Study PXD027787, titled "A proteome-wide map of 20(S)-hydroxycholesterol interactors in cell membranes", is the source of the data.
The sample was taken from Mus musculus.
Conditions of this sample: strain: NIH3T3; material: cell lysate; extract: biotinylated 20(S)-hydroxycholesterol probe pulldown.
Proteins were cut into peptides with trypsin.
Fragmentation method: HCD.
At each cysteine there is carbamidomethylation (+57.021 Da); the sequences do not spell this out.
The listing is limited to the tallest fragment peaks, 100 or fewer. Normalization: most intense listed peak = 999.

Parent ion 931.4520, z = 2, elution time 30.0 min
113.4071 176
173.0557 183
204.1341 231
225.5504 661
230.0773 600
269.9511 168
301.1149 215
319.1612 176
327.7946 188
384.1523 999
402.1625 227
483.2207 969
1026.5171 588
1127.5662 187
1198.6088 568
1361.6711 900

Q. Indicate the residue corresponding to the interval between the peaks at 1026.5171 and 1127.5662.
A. Delta = 101.0491; match: threonine (T) (residue mass 101.0477).

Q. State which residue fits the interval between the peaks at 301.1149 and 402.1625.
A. It works out to 101.0476, which fits threonine (T) (residue mass 101.0477).

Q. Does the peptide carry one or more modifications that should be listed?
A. Yes, this peptide carries carbamylation on the N-terminus.

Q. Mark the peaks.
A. y2 = 204.1341, y3 = 319.1612, y10 = 1026.5171, y11 = 1127.5662, y12 = 1198.6088, y13 = 1361.6711, b1 = 173.0557, b2 = 230.0773, b3 = 301.1149, b4 = 402.1625, b4-H2O = 384.1523, b5-H2O = 483.2207

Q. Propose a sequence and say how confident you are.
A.
1. (carb)-EGATVYATGTHALVEDGK	high, 90%

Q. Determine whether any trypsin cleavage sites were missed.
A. No site was missed.

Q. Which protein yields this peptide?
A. Pyrroline-5-carboxylate reductase 2 (Pycr2, Q922Q4), residues 130 to 147.